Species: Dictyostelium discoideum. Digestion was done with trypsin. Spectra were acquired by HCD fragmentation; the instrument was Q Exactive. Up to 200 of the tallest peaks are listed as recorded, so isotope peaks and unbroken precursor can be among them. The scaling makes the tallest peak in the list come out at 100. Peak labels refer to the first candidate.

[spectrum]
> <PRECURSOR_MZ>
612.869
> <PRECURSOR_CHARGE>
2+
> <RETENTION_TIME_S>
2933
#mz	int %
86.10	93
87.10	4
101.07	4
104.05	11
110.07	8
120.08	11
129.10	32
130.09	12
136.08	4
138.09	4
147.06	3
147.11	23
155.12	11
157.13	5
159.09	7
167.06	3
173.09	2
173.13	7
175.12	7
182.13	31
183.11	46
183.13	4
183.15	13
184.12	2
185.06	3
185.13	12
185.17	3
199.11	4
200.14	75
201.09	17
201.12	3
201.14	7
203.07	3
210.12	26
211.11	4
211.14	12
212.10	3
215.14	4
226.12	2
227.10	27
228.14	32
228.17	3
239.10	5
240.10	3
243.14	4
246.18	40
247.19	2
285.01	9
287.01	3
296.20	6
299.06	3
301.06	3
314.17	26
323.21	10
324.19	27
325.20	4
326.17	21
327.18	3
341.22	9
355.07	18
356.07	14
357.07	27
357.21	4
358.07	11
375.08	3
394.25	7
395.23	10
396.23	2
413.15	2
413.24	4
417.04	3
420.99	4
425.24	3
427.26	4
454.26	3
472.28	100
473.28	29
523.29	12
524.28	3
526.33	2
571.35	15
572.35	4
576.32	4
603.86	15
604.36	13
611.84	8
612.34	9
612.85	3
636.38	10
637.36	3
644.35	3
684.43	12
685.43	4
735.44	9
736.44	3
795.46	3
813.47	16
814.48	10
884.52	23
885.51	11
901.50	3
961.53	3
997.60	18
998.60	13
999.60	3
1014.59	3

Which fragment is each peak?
[(86.10, "immonium L/I"), (87.10, "immonium L/I isotope"), (101.07, "a(1)+"), (129.10, "y(1)-H2O+"), (130.09, "y(1)-NH3+"), (147.11, "y(1)+"), (157.13, "int. LA-CO"), (173.09, "int. AE-CO"), (185.13, "int. LA"), (199.11, "int. PE-CO"), (200.14, "a(2)+"), (201.09, "int. AE"), (201.14, "a(2)+ isotope"), (210.12, "b(2)-H2O+"), (211.11, "b(2)-NH3+"), (215.14, "int. EI-CO"), (227.10, "int. PE"), (228.14, "b(2)+"), (228.17, "y(2)-H2O+"), (243.14, "int. EI"), (246.18, "y(2)+"), (247.19, "y(2)+ isotope"), (314.17, "int. LAE"), (323.21, "b(3)-H2O+"), (324.19, "b(3)-NH3+"), (325.20, "b(3)-NH3+ isotope"), (326.17, "int. VPE"), (327.18, "int. VPE isotope"), (341.22, "b(3)+"), (357.21, "y(3)-H2O+"), (394.25, "b(4)-H2O+"), (395.23, "b(4)-NH3+"), (413.24, "int. VLAE"), (425.24, "int. VPEV"), (427.26, "int. LAEI"), (454.26, "y(4)-H2O+"), (472.28, "y(4)+"), (473.28, "y(4)+ isotope"), (523.29, "b(5)-H2O+"), (524.28, "b(5)-NH3+"), (571.35, "y(5)+"), (572.35, "y(5)+ isotope"), (603.86, "parent-H2O++"), (604.36, "parent-H2O++ isotope"), (636.38, "b(6)-H2O+"), (637.36, "b(6)-NH3+"), (684.43, "y(6)+"), (735.44, "b(7)-H2O+"), (736.44, "b(7)-H2O+ isotope"), (795.46, "y(7)-H2O+"), (813.47, "y(7)+"), (814.48, "y(7)+ isotope"), (884.52, "y(8)+"), (997.60, "y(9)+"), (998.60, "y(9)+ isotope"), (999.60, "y(9)+ 2nd isotope")]

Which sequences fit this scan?
QVLAEIVPEVK - high, 99%

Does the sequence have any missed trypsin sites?
No missed cleavages.